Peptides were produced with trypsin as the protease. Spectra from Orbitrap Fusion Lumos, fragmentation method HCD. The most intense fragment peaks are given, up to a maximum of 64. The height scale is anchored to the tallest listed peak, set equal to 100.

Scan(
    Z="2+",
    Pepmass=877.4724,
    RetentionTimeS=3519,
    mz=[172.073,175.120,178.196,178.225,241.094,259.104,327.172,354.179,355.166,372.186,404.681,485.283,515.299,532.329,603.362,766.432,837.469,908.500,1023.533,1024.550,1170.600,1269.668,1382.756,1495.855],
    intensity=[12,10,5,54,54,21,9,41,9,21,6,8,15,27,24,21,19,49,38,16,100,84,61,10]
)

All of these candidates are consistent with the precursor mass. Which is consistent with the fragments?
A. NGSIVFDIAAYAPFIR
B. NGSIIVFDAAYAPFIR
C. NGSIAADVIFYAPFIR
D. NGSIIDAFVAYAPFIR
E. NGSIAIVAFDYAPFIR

B = NGSIIVFDAAYAPFIR. Matching b and y ions: 11 for A, 14 for B, 9 for C, 11 for D and 9 for E.

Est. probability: 99%
Assignments: 172.073 -> b(2); 175.120 -> y(1); 241.094 -> b(3)-18; 259.104 -> b(3); 354.179 -> b(4)-18; 355.166 -> b(4)-17; 372.186 -> b(4); 485.283 -> b(5); 515.299 -> y(4)-17; 532.329 -> y(4); 603.362 -> y(5); 766.432 -> y(6); 837.469 -> y(7); 908.500 -> y(8); 1023.533 -> y(9); 1170.600 -> y(10); 1269.668 -> y(11); 1382.756 -> y(12); 1495.855 -> y(13)